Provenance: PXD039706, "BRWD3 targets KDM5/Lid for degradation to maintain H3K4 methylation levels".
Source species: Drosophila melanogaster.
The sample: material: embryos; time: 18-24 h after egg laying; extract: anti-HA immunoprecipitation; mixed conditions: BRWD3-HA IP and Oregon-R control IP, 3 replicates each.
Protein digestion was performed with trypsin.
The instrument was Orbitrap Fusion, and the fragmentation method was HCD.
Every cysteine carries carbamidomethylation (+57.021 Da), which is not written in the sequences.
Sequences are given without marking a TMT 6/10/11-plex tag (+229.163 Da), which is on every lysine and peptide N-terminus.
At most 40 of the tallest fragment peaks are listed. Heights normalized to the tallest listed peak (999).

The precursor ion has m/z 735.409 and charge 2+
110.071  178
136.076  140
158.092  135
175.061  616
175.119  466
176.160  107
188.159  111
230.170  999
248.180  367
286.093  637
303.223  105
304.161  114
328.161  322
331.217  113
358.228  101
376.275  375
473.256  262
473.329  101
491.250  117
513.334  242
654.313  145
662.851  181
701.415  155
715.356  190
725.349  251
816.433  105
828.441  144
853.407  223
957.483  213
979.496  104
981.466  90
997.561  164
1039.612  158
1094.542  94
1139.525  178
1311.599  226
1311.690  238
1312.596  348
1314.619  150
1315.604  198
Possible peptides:
1) QDGGQLEHK, very high
Mods: only the fixed ones; Chemical formula: C57[13C]8H106N16[15N]2O20; Calculated mass: 1468.8040 Da; Intensity explained: 32%; Bond coverage: 6 of 8
Peak identities: 110.071 -> immonium H, 230.170 -> tag ion, 358.228 -> b1, 376.275 -> y1, 473.256 -> b2, 513.334 -> y2, 715.356 -> b5, 828.441 -> b6, 957.483 -> b7, 997.561 -> y7, 1094.542 -> b8